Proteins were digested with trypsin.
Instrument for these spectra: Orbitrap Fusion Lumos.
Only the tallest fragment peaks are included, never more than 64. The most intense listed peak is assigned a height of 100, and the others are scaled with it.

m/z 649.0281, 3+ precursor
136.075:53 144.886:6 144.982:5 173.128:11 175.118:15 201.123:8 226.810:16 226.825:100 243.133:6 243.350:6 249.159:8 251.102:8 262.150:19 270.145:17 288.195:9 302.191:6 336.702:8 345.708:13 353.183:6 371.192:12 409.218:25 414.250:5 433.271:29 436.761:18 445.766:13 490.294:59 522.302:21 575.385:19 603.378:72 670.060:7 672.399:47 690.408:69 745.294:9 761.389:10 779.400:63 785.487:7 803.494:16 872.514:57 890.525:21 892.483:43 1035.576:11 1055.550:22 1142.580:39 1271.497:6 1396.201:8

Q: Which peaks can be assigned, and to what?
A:
- 603.378: b3
- 690.408: b4
- 779.400: y6
- 490.294: b2
- 872.514: b6-H2O
- 136.075: immonium Y
- 672.399: b4-H2O
- 892.483: y7
- 1142.580: y9
- 433.271: b1
- 409.218: y3
- 1055.550: y8
- 890.525: b6
- 522.302: y4
- 575.385: a3
- 262.150: y2
- 803.494: b5
- 175.118: y1
- 371.192: internal LEQ
- 173.128: internal IS-CO
- 1035.576: b7-H2O
- 761.389: y6-H2O
- 251.102: internal SY
- 201.123: internal IS
- 785.487: b5-H2O
- 243.133: internal LE
- 353.183: internal LEQ-H2O

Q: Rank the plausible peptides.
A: [TMTpro]-QGISLSYLEQLFSR
Estimated probability: 0.99

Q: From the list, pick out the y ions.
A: y1, y2, y3, y4, y6, y7, y8 and y9.

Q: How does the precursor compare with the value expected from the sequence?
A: The error is -0.8 ppm, given a calculated m/z of 649.0286.